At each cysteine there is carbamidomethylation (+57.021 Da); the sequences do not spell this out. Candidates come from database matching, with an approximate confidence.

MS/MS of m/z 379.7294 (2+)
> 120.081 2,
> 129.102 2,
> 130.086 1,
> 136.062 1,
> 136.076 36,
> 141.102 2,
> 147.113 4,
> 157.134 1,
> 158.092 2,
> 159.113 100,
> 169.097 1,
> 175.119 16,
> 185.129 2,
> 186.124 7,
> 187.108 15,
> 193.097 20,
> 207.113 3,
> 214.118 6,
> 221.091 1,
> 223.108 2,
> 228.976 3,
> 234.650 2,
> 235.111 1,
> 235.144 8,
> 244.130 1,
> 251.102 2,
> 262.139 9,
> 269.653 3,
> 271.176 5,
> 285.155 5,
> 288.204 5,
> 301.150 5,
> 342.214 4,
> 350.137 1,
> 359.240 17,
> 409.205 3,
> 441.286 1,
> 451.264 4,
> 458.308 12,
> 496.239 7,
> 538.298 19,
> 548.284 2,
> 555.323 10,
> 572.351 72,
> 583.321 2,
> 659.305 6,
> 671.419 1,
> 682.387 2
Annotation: {"y1": 175.12, "y2": 288.20, "y3": 359.24, "y4": 458.31, "y5": 572.35, "y6": 671.42, "b2": 187.11, "b3": 301.15, "y1-NH3": 158.09, "y2-NH3": 271.18, "y3-NH3": 342.21, "y4-NH3": 441.29, "y5-NH3": 555.32, "b2-H2O": 169.10, "a2": 159.11, "internal-AI-CO": 157.13, "internal-AI": 185.13, "internal-VN-CO": 186.12, "internal-VN": 214.12, "internal-NVA": 285.16}
Candidate: SVNVAIR
Reliability: 0.99
Mods: none | Elemental formula: C32H59N11O10 | Calculated monoisotopic mass: 757.4446 Da | Mass error: -0.5 ppm | Bond coverage: 6 of 6 | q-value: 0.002

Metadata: Sample details: organism: Metallosphaera javensis and Candidatus Micrarchaeota ARM-1; material: whole cells; treatment: co-culture with symbiont ARM-1. Proteins were digested with trypsin. Acquisition details: instrument Orbitrap Exploris 480, fragmentation HCD.